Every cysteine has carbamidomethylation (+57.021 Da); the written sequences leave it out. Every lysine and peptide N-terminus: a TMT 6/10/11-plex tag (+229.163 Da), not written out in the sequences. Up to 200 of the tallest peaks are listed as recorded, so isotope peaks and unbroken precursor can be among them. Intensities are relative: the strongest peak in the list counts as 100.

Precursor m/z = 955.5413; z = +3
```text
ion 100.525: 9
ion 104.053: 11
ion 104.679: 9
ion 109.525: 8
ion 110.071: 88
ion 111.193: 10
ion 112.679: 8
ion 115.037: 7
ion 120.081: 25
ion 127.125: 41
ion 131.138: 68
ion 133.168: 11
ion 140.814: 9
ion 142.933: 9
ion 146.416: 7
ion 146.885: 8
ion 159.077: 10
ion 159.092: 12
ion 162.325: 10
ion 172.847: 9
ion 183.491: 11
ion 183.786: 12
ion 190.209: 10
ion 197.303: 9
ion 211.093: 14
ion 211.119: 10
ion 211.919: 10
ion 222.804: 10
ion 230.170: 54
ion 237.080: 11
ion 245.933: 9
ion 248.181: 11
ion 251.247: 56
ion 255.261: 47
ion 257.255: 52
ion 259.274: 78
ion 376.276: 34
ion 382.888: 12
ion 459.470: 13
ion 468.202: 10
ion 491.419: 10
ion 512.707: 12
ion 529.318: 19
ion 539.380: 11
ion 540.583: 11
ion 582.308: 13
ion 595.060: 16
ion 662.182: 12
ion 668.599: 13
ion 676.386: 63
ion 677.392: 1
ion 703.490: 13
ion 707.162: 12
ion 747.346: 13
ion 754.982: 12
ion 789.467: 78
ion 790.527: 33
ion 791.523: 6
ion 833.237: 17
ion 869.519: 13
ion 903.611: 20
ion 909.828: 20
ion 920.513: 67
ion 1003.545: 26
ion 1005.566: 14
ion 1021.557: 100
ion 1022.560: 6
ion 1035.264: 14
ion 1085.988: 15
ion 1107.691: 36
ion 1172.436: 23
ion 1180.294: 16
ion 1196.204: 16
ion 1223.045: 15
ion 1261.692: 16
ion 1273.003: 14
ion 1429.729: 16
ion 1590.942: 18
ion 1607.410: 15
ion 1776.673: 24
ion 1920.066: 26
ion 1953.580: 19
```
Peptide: IDAFLMTHLGTDNVFGISTLLK [0.99]
Molecular formula: C126[13C]8H216N28[15N]2O36S | Calculated mass: 2863.5923 Da | Organism: Mytilus galloprovincialis | Precursor neutral mass: 2863.602 Da | Residues the ladder does not order: D2-A3, H8-V14, F15-G16, T19-L21
Annotation: 104.053 [imm(M)], 110.071 [imm(H)], 120.081 [imm(F)], 127.125 [tag reporter], 131.138 [tag reporter], 230.170 [whole tag], 376.276 [y1], 529.318 [b3], 676.386 [b4], 677.392 [b4 13C], 703.490 [y4], 789.467 [b5], 790.527 [y5], 791.523 [y5 13C], 903.611 [y6], 920.513 [b6], 1003.545 [b7-H2O], 1021.557 [b7], 1022.560 [b7 13C], 1107.691 [y8], 1261.692 [y21 2+]

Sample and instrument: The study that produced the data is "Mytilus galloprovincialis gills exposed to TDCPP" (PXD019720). Sample from Mytilus galloprovincialis. Experimental condition: run type: fraction series; material: gills; mixed conditions: control, solvent control (acetone) and TDCPP 10 µg/L at 7 and 28 days; extract: high pH reversed-phase peptide fraction; fraction: fraction 8. Cleavage enzyme: trypsin. The mass spectrometer used for acquisition was LTQ Orbitrap Elite.